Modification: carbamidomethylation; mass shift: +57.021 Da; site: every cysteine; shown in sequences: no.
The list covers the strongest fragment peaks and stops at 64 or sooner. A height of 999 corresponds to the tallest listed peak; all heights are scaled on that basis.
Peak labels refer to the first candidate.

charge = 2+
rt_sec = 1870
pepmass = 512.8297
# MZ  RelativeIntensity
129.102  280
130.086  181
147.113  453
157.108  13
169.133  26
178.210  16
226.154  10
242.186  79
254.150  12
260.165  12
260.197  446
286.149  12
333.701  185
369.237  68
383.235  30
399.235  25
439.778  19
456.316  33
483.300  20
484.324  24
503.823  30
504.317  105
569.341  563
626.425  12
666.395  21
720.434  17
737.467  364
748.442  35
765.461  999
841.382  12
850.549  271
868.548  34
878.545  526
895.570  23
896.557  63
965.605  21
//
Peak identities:
129.10 → y1-H2O+
130.09 → y1-NH3+
147.11 → y1+
242.19 → y2-H2O+
254.15 → int. GPV
260.20 → y2+
286.15 → b2+
333.70 → b6++
383.24 → b7++
399.24 → b3+
439.78 → b8++
456.32 → y4+
503.82 → precursor-H2O++
504.32 → precursor-NH3++
569.34 → b5+
626.43 → y6+
666.40 → b6+
737.47 → a7+
748.44 → b7-NH3+
765.46 → b7+
850.55 → a8+
868.55 → y8+
878.55 → b8+
Possible sequences:
- RELLGPVLK [high, 99%]
Elemental formula: C47H85N13O12 | Error: +0.8 ppm | Explained intensity: 94%

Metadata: Sample conditions: run type: standard; material: synthetic tryptic peptide pool. Data were collected with HCD fragmentation on Orbitrap Fusion ETD. No biological sample was used; the peptides were synthesised.